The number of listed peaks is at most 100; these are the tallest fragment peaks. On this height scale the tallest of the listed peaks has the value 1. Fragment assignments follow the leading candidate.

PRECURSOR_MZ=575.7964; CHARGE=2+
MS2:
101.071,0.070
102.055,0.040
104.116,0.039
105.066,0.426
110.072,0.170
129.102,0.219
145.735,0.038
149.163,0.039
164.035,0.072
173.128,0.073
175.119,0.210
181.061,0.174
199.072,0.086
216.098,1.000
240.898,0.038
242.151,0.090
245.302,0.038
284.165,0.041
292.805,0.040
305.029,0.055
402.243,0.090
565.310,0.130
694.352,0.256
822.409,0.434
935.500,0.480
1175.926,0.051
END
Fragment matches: {"Imm-Q": 101.071, "Imm-E": 102.055, "y1": 175.119, "b2-17": 199.072, "b2": 216.098, "internal QL": 242.151, "y3": 402.243, "y4": 565.310, "y5": 694.352, "y6": 822.409, "y7": 935.500}
ID: SQLQEYVQR (0.99)
Mods: none
Chemical formula: C49H79N15O17
Theoretical neutral mass: 1149.5778 Da
Precursor mass error: +0.4 ppm
Intensity explained: 66%
Bonds covered: 6 of 8
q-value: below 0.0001
Source protein: Ribonuclease 3 (rnc, P51833)
Protein's organism: Bacillus subtilis
Observed mass: 1149.578 Da
Order not shown by the fragments: S1-Q2, V7-Q8

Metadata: Origin (species): Bacillus subtilis subsp. subtilis str. 168. The sample: strain: 168. The peptides come from proteins digested with trypsin. MS used: Q Exactive.